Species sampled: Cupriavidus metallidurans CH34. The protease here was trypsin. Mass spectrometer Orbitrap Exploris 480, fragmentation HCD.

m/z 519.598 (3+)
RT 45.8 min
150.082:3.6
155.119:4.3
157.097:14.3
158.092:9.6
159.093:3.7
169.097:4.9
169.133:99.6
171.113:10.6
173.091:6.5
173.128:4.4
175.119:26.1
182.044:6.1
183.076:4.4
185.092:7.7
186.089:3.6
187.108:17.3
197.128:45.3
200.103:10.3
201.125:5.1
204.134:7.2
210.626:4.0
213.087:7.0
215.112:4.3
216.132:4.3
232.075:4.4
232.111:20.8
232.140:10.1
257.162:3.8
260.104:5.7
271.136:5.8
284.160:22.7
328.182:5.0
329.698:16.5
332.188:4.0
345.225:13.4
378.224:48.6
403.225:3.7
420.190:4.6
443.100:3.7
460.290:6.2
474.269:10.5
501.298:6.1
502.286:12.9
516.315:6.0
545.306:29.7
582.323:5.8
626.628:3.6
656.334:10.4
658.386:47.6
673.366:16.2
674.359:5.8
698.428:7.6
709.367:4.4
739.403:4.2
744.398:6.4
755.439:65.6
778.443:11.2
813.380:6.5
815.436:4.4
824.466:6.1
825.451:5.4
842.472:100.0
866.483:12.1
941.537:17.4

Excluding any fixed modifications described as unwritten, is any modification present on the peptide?
Yes. To report: carbamidomethylation on C2.

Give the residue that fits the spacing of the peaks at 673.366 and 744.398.
That is a gap of 71.032, so it matches alanine (A) (residue mass 71.037).

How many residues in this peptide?
15 residues in total.

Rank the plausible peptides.
AC[Carbamidomethyl]KPDIGAAQAELGR (confident)

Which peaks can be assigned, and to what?
158.09 = y1-NH3 | 175.12 = y1 | 215.11 = y2-NH3 | 232.08 = b2 | 232.14 = y2 | 328.18 = y6-H2O++ | 345.23 = y3 | 474.27 = y4 | 545.31 = y5 | 656.33 = y6-NH3 | 673.37 = y6 | 744.40 = y7 | 815.44 = y8

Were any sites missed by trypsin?
None were missed.

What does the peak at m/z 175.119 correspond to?
Assignment for m/z 175.119: y1, i.e. the last residue (R), charge 1+.

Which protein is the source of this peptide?
Exodeoxyribonuclease 7 large subunit (xseA, Q1LR02), residues 381 to 395.